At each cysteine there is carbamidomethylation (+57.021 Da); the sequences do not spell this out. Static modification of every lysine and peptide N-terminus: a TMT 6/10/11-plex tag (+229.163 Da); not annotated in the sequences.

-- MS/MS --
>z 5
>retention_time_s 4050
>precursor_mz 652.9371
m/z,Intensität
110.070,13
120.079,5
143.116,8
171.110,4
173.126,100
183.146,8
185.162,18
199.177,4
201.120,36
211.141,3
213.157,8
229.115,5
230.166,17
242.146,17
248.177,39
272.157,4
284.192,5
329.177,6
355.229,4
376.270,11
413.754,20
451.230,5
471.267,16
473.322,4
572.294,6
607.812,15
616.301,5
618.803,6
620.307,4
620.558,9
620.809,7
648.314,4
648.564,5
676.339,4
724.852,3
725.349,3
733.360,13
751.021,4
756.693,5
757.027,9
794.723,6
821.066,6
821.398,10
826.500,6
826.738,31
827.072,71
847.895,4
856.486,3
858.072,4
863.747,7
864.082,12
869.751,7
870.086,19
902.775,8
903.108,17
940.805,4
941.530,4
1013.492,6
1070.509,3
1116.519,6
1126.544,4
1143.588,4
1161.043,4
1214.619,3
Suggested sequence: TVAGIIVEPIQSEGGDNHASDDFFRK
Estimated confidence: 90%
Elemental formula: C138[13C]8H228N36[15N]2O46
Calculated mass: 3259.6879 Da
Share of listed intensity explained: 29%
Bond coverage: 9 of 25
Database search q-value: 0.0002
Protein: 4-aminobutyrate aminotransferase, mitochondrial (Abat, P61922)
Location: 286-311
Residues the ladder does not order: T1-I5, I6-E13, G14-D16, S20-D21, F23-R25
Peak annotations:
* 376.270 = y1
* 826.500 = y4
* 413.754 = y4 2+
* 941.530 = y5
* 471.267 = y5 2+
* 1143.588 = y7
* 572.294 = y7 2+
* 1214.619 = y8
* 607.812 = y8 2+
* 676.339 = y9 2+
* 451.230 = y9 3+
* 733.360 = y10 2+
* 847.895 = y13 2+
* 864.082 = y21 3+
* 724.852 = y10-NH3 2+
* 1116.519 = y18-NH3 2+
* 473.322 = a3
* 242.146 = int AGI
* 284.192 = int GII
* 329.177 = int IQS
* 355.229 = int AGII
* 110.070 = Imm-H
* 120.079 = Imm-F
* 230.166 = tag ion
* 725.349 = y10-NH3 2+ M+1

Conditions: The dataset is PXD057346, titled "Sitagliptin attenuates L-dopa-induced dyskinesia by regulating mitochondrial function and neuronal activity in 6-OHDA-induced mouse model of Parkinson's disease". The sample derives from Mus musculus. Sample details: run type: fraction series; material: striatum; mixed conditions: vehicle + L-dopa and sitagliptin + L-dopa; fraction: fraction 09. Digestion of the proteins employed trypsin. Precursors were fragmented using HCD; instrument: Orbitrap Exploris 240.